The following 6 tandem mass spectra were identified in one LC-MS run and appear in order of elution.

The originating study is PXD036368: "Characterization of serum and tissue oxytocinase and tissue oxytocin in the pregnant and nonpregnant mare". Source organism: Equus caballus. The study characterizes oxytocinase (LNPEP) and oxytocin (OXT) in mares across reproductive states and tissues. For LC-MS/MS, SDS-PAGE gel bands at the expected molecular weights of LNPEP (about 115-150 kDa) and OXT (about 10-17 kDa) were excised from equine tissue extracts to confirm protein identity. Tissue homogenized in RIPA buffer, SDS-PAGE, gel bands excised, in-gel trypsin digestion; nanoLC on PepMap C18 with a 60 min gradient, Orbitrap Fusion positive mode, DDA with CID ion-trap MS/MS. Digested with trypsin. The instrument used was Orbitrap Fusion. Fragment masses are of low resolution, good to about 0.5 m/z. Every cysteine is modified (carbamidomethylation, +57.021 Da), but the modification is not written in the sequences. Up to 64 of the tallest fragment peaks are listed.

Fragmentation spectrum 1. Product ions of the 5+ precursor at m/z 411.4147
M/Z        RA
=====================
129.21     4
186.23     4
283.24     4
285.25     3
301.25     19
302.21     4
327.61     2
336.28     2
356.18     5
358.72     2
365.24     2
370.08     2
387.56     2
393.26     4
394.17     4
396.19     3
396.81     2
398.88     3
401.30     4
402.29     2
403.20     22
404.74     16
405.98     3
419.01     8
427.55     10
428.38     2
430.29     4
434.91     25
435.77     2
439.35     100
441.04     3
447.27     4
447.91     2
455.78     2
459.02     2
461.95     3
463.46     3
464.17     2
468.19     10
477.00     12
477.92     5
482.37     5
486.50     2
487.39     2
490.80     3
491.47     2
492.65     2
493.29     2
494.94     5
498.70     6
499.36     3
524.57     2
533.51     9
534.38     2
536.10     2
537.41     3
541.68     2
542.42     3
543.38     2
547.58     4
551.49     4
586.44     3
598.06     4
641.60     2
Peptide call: GKDLKETSEIVHNGNHFK, 0.99
PTMs: none
Precursor error: -0.8 ppm
Backbone bonds with an ion: 5 of 17
Ion assignments:
y7^2 427.55
y8^2 477.00
y9^2 533.51
b2 186.23
b3 301.25

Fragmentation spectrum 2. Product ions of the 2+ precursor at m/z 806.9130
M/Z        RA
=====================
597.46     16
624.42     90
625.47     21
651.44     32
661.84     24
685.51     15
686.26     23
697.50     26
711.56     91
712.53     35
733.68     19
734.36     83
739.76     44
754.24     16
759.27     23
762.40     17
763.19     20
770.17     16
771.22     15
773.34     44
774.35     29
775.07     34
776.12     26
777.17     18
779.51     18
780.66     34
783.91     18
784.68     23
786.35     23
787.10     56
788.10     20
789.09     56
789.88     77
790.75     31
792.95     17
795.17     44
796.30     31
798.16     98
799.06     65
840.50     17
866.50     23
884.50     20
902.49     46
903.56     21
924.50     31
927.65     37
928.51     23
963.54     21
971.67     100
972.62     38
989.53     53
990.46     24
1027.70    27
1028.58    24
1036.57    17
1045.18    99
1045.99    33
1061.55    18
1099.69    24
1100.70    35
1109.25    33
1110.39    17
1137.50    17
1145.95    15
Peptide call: LRNQAQSERYGYK, 0.90
PTMs: none
Precursor error: -0.2 ppm
Backbone bonds with an ion: 2 of 12
Ion assignments:
y5 686.26
y7 902.49
b6 711.56
b8 927.65
p-H2O^2 798.16
b6 isotope 712.53
y7 isotope 903.56
b8 isotope 928.51

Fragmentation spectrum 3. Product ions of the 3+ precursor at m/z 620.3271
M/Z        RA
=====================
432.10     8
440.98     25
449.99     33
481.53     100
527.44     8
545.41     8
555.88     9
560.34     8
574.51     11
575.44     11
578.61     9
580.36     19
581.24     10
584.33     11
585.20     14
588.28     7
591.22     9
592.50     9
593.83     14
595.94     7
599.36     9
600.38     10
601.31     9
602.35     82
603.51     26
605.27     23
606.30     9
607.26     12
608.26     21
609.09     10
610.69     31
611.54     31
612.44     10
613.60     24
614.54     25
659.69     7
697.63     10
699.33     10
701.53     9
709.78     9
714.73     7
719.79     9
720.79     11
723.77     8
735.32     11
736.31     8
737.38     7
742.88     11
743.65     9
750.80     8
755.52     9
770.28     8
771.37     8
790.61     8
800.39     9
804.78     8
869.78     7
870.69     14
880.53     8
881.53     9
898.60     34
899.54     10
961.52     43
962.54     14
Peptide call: QLKAESLQPQEDAVFR, 0.90
PTMs: none
Precursor error: +0.5 ppm
Backbone bonds with an ion: 5 of 15
Ion assignments:
y5 607.26
y8 961.52
y8^2 481.53
y9^2 545.41
y12^2 709.78
b8 898.60
b8^2 449.99
b13^2 719.79
p-H2O^3 614.54
b8 isotope 899.54
y8 isotope 962.54

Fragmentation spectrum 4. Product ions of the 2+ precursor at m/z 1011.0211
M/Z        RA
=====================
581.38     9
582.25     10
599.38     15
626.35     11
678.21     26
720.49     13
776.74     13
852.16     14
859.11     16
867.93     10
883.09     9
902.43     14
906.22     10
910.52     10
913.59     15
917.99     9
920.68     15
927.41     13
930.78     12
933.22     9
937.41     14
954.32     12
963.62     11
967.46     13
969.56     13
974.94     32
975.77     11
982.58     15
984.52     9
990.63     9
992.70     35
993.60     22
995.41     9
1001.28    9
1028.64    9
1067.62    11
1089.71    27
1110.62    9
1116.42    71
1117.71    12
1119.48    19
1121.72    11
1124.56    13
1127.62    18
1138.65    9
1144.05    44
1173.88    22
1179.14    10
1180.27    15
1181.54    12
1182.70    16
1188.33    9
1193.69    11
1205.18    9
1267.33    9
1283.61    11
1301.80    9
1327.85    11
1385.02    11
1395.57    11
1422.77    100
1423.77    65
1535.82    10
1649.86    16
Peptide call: NSGINLPEEFSINQIFAK, 0.90
PTMs: none
Precursor error: +0.5 ppm
Backbone bonds with an ion: 7 of 17
Ion assignments:
y6 720.49
y8 920.68
y9 1067.62
y12 1422.77
y13 1535.82
y14 1649.86
y16^2 910.52
b6 599.38
b12 1301.80
b6-H2O 581.38
b6-NH3 582.25
b9-NH3 937.41
b12-H2O 1283.61
b9 or y17^2 954.32
y12 isotope 1423.77

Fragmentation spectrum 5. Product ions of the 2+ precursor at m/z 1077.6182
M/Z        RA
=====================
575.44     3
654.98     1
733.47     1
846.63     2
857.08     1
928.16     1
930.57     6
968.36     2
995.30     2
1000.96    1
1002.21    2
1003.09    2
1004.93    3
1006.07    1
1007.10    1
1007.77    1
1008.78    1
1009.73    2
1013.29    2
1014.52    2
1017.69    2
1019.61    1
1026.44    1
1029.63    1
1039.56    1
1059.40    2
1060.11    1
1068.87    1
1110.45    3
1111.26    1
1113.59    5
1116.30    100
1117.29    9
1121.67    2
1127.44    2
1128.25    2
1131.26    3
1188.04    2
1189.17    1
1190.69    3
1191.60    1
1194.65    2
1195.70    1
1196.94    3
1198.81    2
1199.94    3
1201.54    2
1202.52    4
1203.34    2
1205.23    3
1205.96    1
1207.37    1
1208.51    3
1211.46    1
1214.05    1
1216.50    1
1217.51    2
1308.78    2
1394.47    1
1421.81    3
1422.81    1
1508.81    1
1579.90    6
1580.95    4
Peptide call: ALQELRQELNILSAPFLAK, 0.90
PTMs: none
Precursor error: +0.5 ppm
Backbone bonds with an ion: 3 of 18
Ion assignments:
y5 575.44
y8 846.63
b11 1308.78
b12 1421.81
b14 1579.90
b12 isotope 1422.81
b14 isotope 1580.95

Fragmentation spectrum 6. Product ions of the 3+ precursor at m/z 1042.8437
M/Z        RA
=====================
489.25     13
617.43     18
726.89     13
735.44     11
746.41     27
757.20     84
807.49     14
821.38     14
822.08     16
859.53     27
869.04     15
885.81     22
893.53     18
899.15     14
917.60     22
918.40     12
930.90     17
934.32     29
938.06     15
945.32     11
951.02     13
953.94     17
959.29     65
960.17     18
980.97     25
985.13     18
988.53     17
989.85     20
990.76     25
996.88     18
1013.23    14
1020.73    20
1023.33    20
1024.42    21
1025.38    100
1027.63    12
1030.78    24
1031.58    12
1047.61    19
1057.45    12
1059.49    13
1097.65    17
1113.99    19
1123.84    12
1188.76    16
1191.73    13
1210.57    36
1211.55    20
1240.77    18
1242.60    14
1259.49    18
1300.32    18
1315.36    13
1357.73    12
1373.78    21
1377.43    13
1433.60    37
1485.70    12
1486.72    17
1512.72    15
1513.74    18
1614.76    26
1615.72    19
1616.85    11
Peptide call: ANPVFNYQLYFQEPGVAEAELEQNLSR, 0.99
PTMs: none
Precursor error: -0.1 ppm
Backbone bonds with an ion: 13 of 26
Ion assignments:
y4 489.25
y5 617.43
y6 746.41
y7 859.53
y8 988.53
y9 1059.49
y10 1188.76
y14 1512.72
y14^2 757.20
y15^2 821.38
y16^2 885.81
y17^2 959.29
b9 1047.61
b10 1210.57
b11 1357.73
b12 1485.70
b13 1614.76
b25^2 1433.60
b18-H2O^2 1025.38
y21^2 or y11-NH3 1242.60
b10 isotope 1211.55
b13 isotope 1615.72